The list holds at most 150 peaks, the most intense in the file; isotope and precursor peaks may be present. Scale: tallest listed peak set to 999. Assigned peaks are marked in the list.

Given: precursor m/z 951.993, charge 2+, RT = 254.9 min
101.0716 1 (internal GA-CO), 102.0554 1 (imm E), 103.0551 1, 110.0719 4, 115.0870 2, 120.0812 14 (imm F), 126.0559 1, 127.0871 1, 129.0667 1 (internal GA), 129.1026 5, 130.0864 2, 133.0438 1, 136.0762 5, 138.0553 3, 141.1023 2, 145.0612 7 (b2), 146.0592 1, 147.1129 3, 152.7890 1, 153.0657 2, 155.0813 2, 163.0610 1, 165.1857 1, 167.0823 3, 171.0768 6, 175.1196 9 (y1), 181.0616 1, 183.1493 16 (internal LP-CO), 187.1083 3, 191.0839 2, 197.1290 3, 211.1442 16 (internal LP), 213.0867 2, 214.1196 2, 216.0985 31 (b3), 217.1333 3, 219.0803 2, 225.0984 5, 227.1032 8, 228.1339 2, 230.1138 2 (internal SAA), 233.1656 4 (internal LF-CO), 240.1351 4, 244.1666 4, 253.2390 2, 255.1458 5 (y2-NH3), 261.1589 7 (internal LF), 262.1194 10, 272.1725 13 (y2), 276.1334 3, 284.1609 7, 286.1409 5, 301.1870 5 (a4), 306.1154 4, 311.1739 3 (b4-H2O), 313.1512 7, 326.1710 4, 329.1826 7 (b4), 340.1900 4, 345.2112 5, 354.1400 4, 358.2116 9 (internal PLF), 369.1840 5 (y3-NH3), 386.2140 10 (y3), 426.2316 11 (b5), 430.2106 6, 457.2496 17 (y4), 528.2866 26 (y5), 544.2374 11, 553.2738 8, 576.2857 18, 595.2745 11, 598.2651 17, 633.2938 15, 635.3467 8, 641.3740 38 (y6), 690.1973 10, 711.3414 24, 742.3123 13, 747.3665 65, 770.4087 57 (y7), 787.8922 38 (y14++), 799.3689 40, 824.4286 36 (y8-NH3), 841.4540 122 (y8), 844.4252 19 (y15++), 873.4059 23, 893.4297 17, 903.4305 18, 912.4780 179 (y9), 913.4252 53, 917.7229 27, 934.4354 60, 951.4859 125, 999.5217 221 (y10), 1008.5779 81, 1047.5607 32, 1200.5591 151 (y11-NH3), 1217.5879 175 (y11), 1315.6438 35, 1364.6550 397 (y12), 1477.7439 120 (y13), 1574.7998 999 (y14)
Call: SGALPLFW[Dioxidation]SAAELAANPR
Match probability: 90%
Calculated mass: 1901.9636 Da
Share of listed intensity explained: 76%
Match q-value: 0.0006
Protein match: Nuclear factor NF4 (BN1205_043690, B9Q033)
Position in protein: 6-23
Taxon: Toxoplasma gondii
Measured neutral mass: 1901.971 Da

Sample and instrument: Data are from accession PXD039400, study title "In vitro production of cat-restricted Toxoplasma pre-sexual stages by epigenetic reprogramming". The study covers Homo sapiens and Toxoplasma gondii RH. Experimental condition: strain: RH AP2XII-1 mAID / AP2XI-2 mAID; material: infected human foreskin fibroblast cells; genotype: AP2XII-1 and AP2XI-2 conditional double knockdown (auxin-inducible degron); treatment: indole-3-acetic acid (AP2 depletion); time: 48 h; medium: DMEM with 10% fetal bovine serum. Cleaved with trypsin. Acquired on Q Exactive HF.